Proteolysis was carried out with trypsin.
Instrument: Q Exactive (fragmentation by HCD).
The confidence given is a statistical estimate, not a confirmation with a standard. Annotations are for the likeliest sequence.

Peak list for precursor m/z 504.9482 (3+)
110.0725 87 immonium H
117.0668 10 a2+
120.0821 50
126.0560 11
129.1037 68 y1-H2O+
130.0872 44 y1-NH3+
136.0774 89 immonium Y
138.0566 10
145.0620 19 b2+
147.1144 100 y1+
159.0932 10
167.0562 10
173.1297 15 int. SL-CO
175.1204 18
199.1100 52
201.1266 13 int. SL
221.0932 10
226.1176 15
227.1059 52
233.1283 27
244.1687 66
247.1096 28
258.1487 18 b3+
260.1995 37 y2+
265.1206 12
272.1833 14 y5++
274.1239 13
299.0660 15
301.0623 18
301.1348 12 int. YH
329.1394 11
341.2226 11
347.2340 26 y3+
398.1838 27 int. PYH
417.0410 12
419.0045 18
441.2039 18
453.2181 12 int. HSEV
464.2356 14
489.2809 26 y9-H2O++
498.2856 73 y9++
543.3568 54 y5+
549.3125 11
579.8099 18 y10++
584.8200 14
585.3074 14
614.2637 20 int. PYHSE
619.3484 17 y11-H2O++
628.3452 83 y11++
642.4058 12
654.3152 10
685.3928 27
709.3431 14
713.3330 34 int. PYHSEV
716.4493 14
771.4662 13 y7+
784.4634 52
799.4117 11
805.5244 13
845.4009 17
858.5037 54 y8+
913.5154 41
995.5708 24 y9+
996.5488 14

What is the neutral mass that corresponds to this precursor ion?
Taking the proton mass 1.00728 off the m/z and then multiplying by 3 gives 1511.823 Da.

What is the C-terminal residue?
The residue is lysine (K).

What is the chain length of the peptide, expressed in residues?
14 amino acid residues.

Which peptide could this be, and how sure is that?
SGIPYHSEVPVSLK
How sure: secure, 99%

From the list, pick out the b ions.
b2 and b3.